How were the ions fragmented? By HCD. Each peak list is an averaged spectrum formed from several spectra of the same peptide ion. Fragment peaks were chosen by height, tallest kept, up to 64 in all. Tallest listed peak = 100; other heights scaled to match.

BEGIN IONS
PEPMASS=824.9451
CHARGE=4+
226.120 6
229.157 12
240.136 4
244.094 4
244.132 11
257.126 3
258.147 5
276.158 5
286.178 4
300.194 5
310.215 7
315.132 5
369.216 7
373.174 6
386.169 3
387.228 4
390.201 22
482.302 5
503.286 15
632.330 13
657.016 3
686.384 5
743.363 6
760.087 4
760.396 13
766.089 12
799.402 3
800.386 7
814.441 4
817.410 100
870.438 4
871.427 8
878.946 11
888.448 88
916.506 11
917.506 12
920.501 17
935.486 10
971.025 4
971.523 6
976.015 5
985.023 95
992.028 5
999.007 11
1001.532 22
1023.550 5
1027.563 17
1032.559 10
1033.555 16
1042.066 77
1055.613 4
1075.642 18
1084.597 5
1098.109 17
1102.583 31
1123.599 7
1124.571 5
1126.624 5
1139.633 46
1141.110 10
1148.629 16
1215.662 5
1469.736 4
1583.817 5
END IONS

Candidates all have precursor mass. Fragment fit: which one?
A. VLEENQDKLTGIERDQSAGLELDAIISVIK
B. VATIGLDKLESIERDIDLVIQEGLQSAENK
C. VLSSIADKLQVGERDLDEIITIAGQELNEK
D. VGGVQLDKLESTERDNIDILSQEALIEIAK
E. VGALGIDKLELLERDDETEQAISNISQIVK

Option C. b and y ions matched in the spectrum: 1 for A, 2 for B, 20 for C, 5 for D and 5 for E.

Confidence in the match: 99%
Peaks accounted for: 276.16 = y2 | 390.20 = y3 | 503.29 = y4 | 632.33 = y5 | 760.40 = y6 | 817.41 = y7 | 888.45 = y8 | 1001.53 = y9 | 1102.58 = y10 | 1215.66 = y11 | 300.19 = b3 | 387.23 = b4 | 686.38 = b7 | 1055.61 = b10 | 920.50 = b17++ | 985.02 = b18++ | 657.02 = b18+++ | 1098.11 = b20++ | 1148.63 = b21++ | 766.09 = b21+++ | 258.15 = y2-H2O | 373.17 = y3-NH3 | 743.36 = y6-NH3 | 799.40 = y7-H2O | 800.39 = y7-NH3 | 870.44 = y8-H2O | 871.43 = y8-NH3 | 369.22 = b4-H2O | 482.30 = b5-H2O | 976.02 = b18-H2O++ | 1032.56 = b19-H2O++ | 1139.63 = b21-H2O++ | 244.09 = internal-NE | 244.13 = internal-DK | 257.13 = internal-AGQ | 286.18 = internal-TIA | 315.13 = internal-GQE | 386.17 = internal-AGQE